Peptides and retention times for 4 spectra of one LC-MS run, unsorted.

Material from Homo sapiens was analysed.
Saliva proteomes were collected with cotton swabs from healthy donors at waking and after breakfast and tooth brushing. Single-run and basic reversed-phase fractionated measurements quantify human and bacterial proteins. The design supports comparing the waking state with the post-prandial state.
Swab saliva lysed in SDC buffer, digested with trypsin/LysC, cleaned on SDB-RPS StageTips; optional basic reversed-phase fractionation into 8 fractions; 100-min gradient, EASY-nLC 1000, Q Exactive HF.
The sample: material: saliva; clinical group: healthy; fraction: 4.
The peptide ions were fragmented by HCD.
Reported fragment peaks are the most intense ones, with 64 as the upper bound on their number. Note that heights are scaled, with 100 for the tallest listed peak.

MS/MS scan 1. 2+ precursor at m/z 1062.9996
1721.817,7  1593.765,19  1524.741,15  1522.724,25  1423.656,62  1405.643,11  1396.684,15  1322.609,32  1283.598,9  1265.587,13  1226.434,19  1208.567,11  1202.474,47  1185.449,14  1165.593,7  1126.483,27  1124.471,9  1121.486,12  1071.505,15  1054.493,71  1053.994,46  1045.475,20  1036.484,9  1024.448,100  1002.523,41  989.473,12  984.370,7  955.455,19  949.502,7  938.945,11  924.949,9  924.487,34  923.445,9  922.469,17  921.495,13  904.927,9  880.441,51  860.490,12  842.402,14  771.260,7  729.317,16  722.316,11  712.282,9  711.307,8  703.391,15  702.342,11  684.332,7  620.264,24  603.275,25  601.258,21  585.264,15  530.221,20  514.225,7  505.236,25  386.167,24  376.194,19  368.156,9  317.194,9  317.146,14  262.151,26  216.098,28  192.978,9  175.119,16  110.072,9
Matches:
1. SQTSQAVTGGHTQIQAGSHTE | 99%
Peak annotations:
1054.49  b11
1423.66  y14
1053.99  precursor-H2O^2+
1322.61  y13
216.10  b2
1522.72  y15
603.28  b6
386.17  y3
601.26  y6
530.22  y5
1593.77  y16
955.46  y19^2+
729.32  y7
585.26  b6-H2O
1524.74  b15
1396.68  b14
1071.51  y10
842.40  y8
317.15  b3
1265.59  y12
989.47  b20^2+
938.95  b19^2+
1405.64  y14-H2O
1208.57  y11
702.34  b7
1036.48  b11-H2O
1283.60  b13
368.16  y3-H2O
110.07  immonium H
904.93  y18^2+
711.31  y7-H2O
514.23  b5-H2O
1721.82  y17
684.33  b7-H2O
Retention time: 33.4 min

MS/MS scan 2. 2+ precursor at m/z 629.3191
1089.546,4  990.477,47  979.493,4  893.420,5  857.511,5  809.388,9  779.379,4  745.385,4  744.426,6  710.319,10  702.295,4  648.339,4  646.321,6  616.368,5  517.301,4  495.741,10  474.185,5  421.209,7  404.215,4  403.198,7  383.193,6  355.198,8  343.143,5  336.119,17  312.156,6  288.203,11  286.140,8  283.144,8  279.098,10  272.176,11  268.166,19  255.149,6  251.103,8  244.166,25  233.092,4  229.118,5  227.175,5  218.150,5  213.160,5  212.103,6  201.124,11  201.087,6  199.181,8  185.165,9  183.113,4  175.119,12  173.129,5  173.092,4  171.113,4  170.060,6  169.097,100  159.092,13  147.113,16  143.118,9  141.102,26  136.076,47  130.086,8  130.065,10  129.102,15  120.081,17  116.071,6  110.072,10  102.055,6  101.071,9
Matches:
1. PAVPNMMIDAAK | 99%
Peak annotations:
169.10  b2
990.48  y9
141.10  a2
268.17  b3
147.11  y1
129.10  y1-H2O
201.12  y2-NH3
495.74  y9^2+
130.09  y1-NH3
218.15  y2
474.19  int PNMM
343.14  int PNM
893.42  y8
702.30  int PNMMID
404.22  y4
1089.55  y10
648.34  y6
779.38  y7
517.30  y5
Retention time: 79.2 min

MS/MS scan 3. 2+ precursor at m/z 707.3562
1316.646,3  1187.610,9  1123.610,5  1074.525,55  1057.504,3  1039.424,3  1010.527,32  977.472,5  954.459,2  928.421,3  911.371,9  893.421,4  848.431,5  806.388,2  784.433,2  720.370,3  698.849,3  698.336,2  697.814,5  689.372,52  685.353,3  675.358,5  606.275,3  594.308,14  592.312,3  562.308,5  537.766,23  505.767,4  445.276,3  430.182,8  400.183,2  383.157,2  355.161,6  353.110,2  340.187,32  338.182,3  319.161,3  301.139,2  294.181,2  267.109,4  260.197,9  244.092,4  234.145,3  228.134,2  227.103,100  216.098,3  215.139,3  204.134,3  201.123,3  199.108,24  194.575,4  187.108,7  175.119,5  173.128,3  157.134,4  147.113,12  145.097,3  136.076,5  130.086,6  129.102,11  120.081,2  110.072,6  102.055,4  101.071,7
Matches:
1. PELPEQQM[Oxidation]GQLK | 99%
Peak annotations:
227.10  b2
1074.53  y9
340.19  b3
1010.53  y9-CH4SO
199.11  a2
537.77  y9^2+
594.31  y10^2+
147.11  y1
129.10  y1-H2O
260.20  y2
1187.61  y10
101.07  immonium Q
355.16  int PEQ
130.09  y1-NH3
848.43  y7
562.31  y10-CH4SO^2+
977.47  y8
1123.61  y10-CH4SO
675.36  precursor-CH4SO^2+
505.77  y9-CH4SO^2+
102.06  immonium E
1316.65  y11
1057.50  y9-NH3
720.37  y6
445.28  y4
698.85  precursor-NH3^2+
592.31  y5
784.43  y7-CH4SO
Retention time: 48.7 min

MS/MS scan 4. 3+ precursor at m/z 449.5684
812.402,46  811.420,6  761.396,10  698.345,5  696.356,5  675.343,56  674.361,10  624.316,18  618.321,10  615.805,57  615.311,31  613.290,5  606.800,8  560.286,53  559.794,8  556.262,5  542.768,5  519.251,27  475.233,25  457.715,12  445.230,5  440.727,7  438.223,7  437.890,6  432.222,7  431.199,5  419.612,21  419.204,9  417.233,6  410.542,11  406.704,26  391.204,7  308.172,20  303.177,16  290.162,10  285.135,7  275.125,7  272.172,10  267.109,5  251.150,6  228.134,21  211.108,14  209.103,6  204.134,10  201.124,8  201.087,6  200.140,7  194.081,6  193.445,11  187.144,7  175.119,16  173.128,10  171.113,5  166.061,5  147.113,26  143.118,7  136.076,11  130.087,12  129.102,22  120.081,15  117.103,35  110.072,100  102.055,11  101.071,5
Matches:
1. VQGLHHGVSQ[Deamidated]AGR | 99%
Peak annotations:
110.07  immonium H
615.81  y12-NH3^2+
675.34  y7
560.29  y11^2+
812.40  y8
615.31  y12-H2O^2+
519.25  y5
406.70  y8^2+
475.23  y9^2+
228.13  b2
308.17  int GLH
624.32  y12^2+
175.12  y1
303.18  y3
211.11  b2-NH3
618.32  y6
275.13  int HH
200.14  a2
432.22  y4
143.12  int GL-CO
251.15  int LH
201.09  int Q[Deamidated]A
811.42  b8-NH3
171.11  int GL
445.23  int GLHH
101.07  immonium Q
Retention time: 18.0 min